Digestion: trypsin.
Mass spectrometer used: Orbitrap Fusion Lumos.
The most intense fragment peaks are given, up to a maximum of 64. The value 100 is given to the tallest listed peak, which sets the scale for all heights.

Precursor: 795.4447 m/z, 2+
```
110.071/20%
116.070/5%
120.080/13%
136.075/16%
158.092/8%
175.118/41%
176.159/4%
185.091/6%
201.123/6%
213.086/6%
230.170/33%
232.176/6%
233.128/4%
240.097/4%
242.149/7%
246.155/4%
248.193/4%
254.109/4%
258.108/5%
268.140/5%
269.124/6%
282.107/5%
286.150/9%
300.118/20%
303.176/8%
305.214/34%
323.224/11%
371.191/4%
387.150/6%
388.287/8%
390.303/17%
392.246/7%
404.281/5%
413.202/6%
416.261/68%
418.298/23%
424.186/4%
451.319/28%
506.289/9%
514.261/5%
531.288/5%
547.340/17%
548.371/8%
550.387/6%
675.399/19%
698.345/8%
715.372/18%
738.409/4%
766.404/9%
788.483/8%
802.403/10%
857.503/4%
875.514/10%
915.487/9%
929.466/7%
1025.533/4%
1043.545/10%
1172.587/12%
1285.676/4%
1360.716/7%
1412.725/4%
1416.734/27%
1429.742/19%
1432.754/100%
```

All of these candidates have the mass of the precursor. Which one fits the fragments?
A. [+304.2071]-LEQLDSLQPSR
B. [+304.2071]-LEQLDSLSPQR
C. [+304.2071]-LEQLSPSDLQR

Chosen: C ([+304.2071]-LEQLSPSDLQR). A count of matched b and y ions gives 9 for A, 10 for B and 14 for C.

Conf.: near certain
Peak annotations: y1 = 175.118, y2 = 303.176, y3 = 416.261, y4 = 531.288, y6 = 715.372, y7 = 802.403, y8 = 915.487, y9 = 1043.545, y10 = 1172.587, b1 = 418.298, b2 = 547.340, b3 = 675.399, b4 = 788.483, b5 = 875.514, y1-NH3 = 158.092, y2-NH3 = 286.150, y4-NH3 = 514.261, y6-NH3 = 698.345, y9-H2O = 1025.533, b5-H2O = 857.503, a1 = 390.303, internal PSD-H2O = 282.107, internal PSD = 300.118, internal EQL = 371.191, internal SPSD = 387.150, internal PSDL = 413.202, cleaved tag = 305.214